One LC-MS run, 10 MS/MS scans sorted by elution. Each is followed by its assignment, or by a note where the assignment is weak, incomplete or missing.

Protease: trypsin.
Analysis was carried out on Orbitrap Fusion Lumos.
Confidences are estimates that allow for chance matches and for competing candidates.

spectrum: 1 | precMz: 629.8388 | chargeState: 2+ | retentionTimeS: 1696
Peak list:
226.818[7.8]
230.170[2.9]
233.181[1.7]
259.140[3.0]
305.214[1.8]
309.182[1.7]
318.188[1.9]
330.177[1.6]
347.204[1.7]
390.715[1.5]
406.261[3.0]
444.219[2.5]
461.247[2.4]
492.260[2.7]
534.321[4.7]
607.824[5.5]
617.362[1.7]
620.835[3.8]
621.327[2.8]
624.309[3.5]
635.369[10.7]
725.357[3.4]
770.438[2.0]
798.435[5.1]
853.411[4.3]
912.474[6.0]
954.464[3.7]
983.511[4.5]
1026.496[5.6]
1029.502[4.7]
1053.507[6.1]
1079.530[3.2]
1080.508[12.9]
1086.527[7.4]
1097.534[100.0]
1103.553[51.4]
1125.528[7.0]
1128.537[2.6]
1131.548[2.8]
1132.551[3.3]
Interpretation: [+304.2071]-TQTYNATR
Confidence: 99%
Modifications: a TMTpro tag on the N-terminus
Molecular formula: C47[13C]7H88N14[15N]2O18
Bond coverage: 6 of 7
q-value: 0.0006
Assignments:
| m/z | ion |
|---|---|
| 347.20 | y3 |
| 461.25 | y4 |
| 624.31 | y5 |
| 725.36 | y6 |
| 853.41 | y7 |
| 406.26 | b1 |
| 534.32 | b2 |
| 635.37 | b3 |
| 798.44 | b4 |
| 912.47 | b5 |
| 983.51 | b6 |
| 259.14 | y2-NH3 |
| 330.18 | y3-NH3 |
| 444.22 | y4-NH3 |
| 617.36 | b3-H2O |
| 770.44 | a4 |
| 620.84 | prec-H2O 2+ |
| 621.33 | prec-NH3 2+ |
| 305.21 | intact tag |

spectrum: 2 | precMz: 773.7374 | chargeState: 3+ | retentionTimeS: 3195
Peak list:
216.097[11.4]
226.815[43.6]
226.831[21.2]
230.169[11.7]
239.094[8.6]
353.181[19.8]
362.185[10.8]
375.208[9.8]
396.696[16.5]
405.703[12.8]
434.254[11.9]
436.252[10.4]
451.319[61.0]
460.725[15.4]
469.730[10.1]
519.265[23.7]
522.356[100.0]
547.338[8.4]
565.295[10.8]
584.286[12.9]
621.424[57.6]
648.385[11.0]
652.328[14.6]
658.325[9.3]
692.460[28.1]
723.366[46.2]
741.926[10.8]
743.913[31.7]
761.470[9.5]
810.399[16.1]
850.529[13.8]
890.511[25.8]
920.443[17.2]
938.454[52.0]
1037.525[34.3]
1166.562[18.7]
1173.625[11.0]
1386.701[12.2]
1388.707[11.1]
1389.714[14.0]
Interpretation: [+304.2071]-MESASQVESSEGTAVAK[+304.2071]
Confidence: 99%
Modifications: a TMTpro tag on the N-terminus and a TMTpro tag on K17
Molecular formula: C84[13C]14H165N21[15N]4O36S
Bond coverage: 13 of 16
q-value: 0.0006
Organism: Bdellovibrio bacteriovorus
Assignments:
| m/z | ion |
|---|---|
| 451.32 | y1 |
| 522.36 | y2 |
| 621.42 | y3 |
| 692.46 | y4 |
| 850.53 | y6 |
| 436.25 | b1 |
| 565.30 | b2 |
| 652.33 | b3 |
| 723.37 | b4 |
| 810.40 | b5 |
| 938.45 | b6 |
| 1037.53 | b7 |
| 1166.56 | b8 |
| 920.44 | b6-H2O |
| 216.10 | SQ internal |

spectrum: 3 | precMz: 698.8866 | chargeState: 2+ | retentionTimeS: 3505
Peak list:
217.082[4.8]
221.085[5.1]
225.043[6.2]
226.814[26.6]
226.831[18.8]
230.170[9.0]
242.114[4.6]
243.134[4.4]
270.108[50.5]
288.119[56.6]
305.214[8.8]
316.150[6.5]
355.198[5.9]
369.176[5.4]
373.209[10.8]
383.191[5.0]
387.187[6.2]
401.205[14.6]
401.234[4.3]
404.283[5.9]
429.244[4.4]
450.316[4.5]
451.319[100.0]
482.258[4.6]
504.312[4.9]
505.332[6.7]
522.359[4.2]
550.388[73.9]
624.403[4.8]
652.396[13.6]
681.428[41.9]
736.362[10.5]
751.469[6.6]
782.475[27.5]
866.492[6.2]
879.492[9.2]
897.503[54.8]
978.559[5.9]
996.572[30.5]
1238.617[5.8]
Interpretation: GTEIVDTMVK[+304.2071]
Confidence: 99%
Modifications: a TMTpro tag on K10
Molecular formula: C54[13C]7H106N12[15N]2O20S
Bond coverage: 7 of 9
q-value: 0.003
Organism: Bdellovibrio bacteriovorus
Assignments:
| m/z | ion |
|---|---|
| 451.32 | y1 |
| 550.39 | y2 |
| 681.43 | y3 |
| 782.48 | y4 |
| 897.50 | y5 |
| 996.57 | y6 |
| 288.12 | b3 |
| 401.21 | b4 |
| 879.49 | y5-H2O |
| 978.56 | y6-H2O |
| 270.11 | b3-H2O |
| 383.19 | b4-H2O |
| 482.26 | b5-H2O |
| 373.21 | a4 |
| 217.08 | DT internal |
| 243.13 | EI internal |
| 316.15 | VDT internal |
| 305.21 | intact tag |

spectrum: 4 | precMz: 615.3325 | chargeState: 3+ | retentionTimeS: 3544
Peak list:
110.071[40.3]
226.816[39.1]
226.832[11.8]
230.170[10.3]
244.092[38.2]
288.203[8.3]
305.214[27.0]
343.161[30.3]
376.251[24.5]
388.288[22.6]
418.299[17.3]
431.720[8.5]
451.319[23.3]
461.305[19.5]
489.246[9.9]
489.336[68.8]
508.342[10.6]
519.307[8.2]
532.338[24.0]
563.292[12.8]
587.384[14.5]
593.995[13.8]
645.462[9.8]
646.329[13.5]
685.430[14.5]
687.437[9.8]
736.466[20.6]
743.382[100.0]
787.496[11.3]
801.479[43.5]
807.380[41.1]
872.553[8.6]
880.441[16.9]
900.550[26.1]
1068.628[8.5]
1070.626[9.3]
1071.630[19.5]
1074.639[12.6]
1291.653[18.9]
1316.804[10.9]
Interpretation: [+304.2071]-AIPTNVHPM[+15.9949]GW[+31.9898]LR
Confidence: 85%
Not ruled out: anything else, 15%
Modifications: a TMTpro tag on the N-terminus, oxidation on M9 and dioxidation on W11
Molecular formula: C76[13C]7H131N21[15N]2O22S
Bond coverage: 8 of 12
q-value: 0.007
Organism: Bdellovibrio bacteriovorus
Assignments:
| m/z | ion |
|---|---|
| 288.20 | y2 |
| 563.29 | y4 |
| 807.38 | y6 |
| 376.25 | b1 |
| 489.34 | b2 |
| 687.44 | b4 |
| 801.48 | b5 |
| 900.55 | b6 |
| 519.31 | b7 2+ |
| 489.25 | y3-NH3 |
| 646.33 | y5-CH4SO |
| 743.38 | y6-CH4SO |
| 880.44 | y7-CH4SO |
| 1291.65 | y11-CH4SO |
| 872.55 | a6 |
| 594.00 | prec-CH4SO 3+ |
| 110.07 | Imm-H |
| 305.21 | intact tag |

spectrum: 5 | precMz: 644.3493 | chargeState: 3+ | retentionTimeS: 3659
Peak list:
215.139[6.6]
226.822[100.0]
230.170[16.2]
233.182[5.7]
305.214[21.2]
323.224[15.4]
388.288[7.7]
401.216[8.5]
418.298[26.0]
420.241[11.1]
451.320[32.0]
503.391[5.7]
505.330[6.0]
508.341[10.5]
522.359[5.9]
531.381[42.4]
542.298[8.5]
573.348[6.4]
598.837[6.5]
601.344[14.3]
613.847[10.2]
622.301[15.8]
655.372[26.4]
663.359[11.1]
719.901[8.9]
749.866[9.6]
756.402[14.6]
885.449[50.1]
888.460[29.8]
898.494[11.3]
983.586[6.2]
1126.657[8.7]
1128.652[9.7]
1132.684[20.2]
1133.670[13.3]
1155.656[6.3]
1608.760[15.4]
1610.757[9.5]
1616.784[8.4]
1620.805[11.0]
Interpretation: [+304.2071]-DSDQGLIPEAAGK[+304.2071], carrying a sodium ion in place of a proton (+21.982 Da) at an undetermined site
Confidence: 40%
Not ruled out: anything else, 60%
Assignments:
| m/z | ion |
|---|---|
| 451.32 | y1 |
| 508.34 | y2 |
| 898.49 | y6 |
| 655.37 | y10 2+ |
| 756.40 | y12 2+ |
| 420.24 | b1 |
| 622.30 | b3 |
| 305.21 | intact tag |

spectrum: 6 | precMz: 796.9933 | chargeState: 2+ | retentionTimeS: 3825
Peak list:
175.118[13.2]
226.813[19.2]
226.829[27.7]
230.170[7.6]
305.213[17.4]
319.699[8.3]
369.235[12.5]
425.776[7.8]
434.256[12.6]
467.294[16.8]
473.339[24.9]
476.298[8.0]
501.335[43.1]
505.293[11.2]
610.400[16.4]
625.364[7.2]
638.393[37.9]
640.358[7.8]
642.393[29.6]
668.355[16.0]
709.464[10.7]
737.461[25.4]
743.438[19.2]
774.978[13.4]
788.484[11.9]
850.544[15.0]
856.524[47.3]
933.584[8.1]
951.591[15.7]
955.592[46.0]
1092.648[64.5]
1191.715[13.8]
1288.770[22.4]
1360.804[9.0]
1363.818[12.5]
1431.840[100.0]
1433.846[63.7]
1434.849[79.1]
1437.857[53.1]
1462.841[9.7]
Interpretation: [+304.2071]-PVHVLTPIASVR
Confidence: 99%
Modifications: a TMTpro tag on the N-terminus
Molecular formula: C67[13C]7H126N18[15N]2O18
Bond coverage: 7 of 11
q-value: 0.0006
Assignments:
| m/z | ion |
|---|---|
| 175.12 | y1 |
| 642.39 | y6 |
| 743.44 | y7 |
| 856.52 | y8 |
| 955.59 | y9 |
| 1092.65 | y10 |
| 1191.72 | y11 |
| 501.34 | b2 |
| 638.39 | b3 |
| 737.46 | b4 |
| 850.54 | b5 |
| 951.59 | b6 |
| 476.30 | b6 2+ |
| 625.36 | y6-NH3 |
| 933.58 | b6-H2O |
| 467.29 | b6-H2O 2+ |
| 473.34 | a2 |
| 610.40 | a3 |
| 709.46 | a4 |
| 788.48 | prec-NH3 2+ |
| 305.21 | intact tag |

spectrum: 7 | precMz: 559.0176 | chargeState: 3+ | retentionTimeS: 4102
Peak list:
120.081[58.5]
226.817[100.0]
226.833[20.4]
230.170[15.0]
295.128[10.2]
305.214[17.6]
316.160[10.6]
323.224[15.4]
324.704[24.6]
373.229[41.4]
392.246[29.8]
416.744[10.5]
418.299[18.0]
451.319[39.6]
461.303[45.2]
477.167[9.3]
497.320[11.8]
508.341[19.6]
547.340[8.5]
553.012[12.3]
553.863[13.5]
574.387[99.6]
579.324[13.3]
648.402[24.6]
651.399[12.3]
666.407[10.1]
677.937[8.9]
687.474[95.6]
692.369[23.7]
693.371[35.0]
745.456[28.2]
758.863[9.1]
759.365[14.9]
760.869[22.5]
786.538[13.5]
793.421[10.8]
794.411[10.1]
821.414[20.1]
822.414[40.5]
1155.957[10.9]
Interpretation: [+304.2071]-GVLLVGSPGT[-18.0106]GK[+304.2071]
Confidence: 85%
Not ruled out: anything else, 15%
Modifications: a TMTpro tag on the N-terminus, dehydration on T10 and a TMTpro tag on K12
Molecular formula: C64[13C]14H133N15[15N]4O20
Bond coverage: 9 of 11
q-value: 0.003
Organism: Bdellovibrio bacteriovorus
Assignments:
| m/z | ion |
|---|---|
| 451.32 | y1 |
| 508.34 | y2 |
| 648.40 | y4 |
| 324.70 | y4 2+ |
| 745.46 | y5 |
| 373.23 | y5 2+ |
| 416.74 | y6 2+ |
| 461.30 | b2 |
| 574.39 | b3 |
| 687.47 | b4 |
| 786.54 | b5 |
| 553.01 | prec-H2O 3+ |
| 305.21 | intact tag |

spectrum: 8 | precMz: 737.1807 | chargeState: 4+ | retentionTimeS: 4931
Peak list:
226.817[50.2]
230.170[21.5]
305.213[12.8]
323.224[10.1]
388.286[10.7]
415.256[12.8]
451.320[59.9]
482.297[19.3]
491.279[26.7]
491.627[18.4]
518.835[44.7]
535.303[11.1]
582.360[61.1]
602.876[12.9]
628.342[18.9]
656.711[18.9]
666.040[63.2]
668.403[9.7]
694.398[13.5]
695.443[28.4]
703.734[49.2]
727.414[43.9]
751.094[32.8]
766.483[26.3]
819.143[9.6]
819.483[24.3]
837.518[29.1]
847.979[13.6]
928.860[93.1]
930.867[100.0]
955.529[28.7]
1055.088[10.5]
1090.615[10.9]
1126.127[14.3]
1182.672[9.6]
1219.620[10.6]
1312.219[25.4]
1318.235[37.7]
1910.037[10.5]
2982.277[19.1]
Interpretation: none found

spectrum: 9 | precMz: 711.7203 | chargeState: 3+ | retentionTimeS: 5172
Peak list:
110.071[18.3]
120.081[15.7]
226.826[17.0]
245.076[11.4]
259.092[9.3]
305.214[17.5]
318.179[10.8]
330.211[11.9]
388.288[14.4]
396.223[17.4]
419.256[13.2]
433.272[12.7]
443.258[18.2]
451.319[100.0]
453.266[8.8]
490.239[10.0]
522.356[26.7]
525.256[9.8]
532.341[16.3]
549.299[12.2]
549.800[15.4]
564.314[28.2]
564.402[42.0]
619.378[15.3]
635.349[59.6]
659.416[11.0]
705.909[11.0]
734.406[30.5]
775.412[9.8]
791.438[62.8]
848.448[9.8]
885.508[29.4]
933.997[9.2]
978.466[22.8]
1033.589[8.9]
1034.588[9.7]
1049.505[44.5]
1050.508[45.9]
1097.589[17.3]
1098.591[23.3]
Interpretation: [+304.2071]-NLSDEDAIEEFLK[+304.2071] selected as M+2
Confidence: 99%
Modifications: a TMTpro tag on the N-terminus and a TMTpro tag on K13
Molecular formula: C82[13C]14H153N17[15N]4O32
Bond coverage: 8 of 12
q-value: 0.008
Organism: Bdellovibrio bacteriovorus
Assignments:
| m/z | ion |
|---|---|
| 451.32 | y1 |
| 564.40 | y2 |
| 419.26 | b1 |
| 532.34 | b2 |
| 619.38 | b3 |
| 734.41 | b4 |
| 978.47 | b6 |
| 1049.51 | b7 |
| 120.08 | Imm-F |
| 305.21 | intact tag |
| 1050.51 | b7 13C |

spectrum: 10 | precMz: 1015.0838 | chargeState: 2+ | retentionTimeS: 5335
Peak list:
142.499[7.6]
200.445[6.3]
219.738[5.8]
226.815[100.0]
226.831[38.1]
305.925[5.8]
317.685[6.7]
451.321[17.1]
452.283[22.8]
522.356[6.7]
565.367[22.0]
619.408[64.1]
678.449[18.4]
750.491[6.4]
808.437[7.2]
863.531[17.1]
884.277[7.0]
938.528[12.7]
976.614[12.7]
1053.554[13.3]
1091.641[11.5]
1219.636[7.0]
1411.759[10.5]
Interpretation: [+304.2071]-FLLANLN[+0.9840]GFDPAK[+304.2071]
Confidence: 90%
Modifications: a TMTpro tag on the N-terminus, deamidation on N7 and a TMTpro tag on K13
Molecular formula: C83[13C]14H151N17[15N]4O25
Bond coverage: 9 of 12
Assignments:
| m/z | ion |
|---|---|
| 451.32 | y1 |
| 522.36 | y2 |
| 619.41 | y3 |
| 938.53 | y6 |
| 1053.55 | y7 |
| 452.28 | b1 |
| 565.37 | b2 |
| 678.45 | b3 |
| 863.53 | b5 |
| 976.61 | b6 |
| 1091.64 | b7 |